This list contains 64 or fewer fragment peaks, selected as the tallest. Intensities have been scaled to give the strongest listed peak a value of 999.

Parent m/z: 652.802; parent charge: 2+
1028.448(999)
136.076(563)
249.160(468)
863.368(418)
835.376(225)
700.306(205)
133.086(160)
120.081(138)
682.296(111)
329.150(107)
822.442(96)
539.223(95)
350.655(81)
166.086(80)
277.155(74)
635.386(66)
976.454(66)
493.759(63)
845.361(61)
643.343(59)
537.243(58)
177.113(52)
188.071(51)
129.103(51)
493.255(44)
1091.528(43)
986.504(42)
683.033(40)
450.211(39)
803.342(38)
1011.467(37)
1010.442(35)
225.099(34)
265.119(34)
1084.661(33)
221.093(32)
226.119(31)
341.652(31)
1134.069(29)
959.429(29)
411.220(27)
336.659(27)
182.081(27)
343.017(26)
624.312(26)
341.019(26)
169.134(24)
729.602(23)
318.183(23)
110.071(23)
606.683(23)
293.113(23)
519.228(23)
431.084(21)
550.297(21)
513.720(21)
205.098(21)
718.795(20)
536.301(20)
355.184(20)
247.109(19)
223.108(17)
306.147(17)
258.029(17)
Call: IYPQSHSYYF
Match probability: 75%
Competing matches: FHAETNYIYF - 10%
What each peak is (best match):
ion	m/z
y1	166.086
y2	329.150
y6	803.342
y8	1028.448
b2	277.155
b8	976.454
y8-18	1010.442
b8-17	959.429
a2	249.160
int(SH)	225.099
int(PQ)	226.119
int(PQSH)	450.211
int(PQSHS)	537.243
int(PQSHSY)	700.306
imm. H	110.071
imm. F	120.081
imm. Y	136.076

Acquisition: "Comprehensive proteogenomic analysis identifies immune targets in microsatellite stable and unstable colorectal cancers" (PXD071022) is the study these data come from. Sample organism: Homo sapiens. The peptides were not produced by a protease digestion step. The data come from Orbitrap Ascend.